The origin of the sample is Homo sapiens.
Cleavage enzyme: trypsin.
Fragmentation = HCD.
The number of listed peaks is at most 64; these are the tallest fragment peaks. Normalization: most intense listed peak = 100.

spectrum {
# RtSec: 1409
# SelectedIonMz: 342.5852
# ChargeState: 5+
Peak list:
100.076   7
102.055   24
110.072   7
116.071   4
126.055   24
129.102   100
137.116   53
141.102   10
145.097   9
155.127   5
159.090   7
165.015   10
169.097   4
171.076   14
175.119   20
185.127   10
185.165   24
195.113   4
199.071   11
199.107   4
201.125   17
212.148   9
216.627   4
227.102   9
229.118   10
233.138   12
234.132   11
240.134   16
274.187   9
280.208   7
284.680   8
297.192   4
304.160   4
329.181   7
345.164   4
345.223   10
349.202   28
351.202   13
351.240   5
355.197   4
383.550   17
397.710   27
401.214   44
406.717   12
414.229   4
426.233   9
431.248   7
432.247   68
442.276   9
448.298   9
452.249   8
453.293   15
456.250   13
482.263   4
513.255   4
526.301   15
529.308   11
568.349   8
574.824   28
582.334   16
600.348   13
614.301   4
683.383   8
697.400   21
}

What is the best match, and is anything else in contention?
ESSEKPPEKPAKPER
Certainty: very likely, 90%

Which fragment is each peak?
y1 = 175.119; y2 = 304.160; y3 = 401.214; y4 = 529.308; y5 = 600.348; y6 = 697.400; y6²⁺ = 349.202; y6³⁺ = 233.138; y9²⁺ = 526.301; y9³⁺ = 351.202; y10²⁺ = 574.824; y10³⁺ = 383.550; y5-H2O = 582.334; b2-H2O = 199.071; a1 = 102.055; internal KPA = 297.192; internal EKP = 355.197; internal EKPA = 426.233; internal EKPP = 452.249

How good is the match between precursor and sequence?
theoretical_mz=342.5831; error=+6.1 ppm.

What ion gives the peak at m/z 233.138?
The identity of the m/z 233.138 peak is y6³⁺: the last 6 residues (PAKPER), charge 3+.

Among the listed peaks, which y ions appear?
y1, y2, y3, y4, y5, y6, y9 and y10.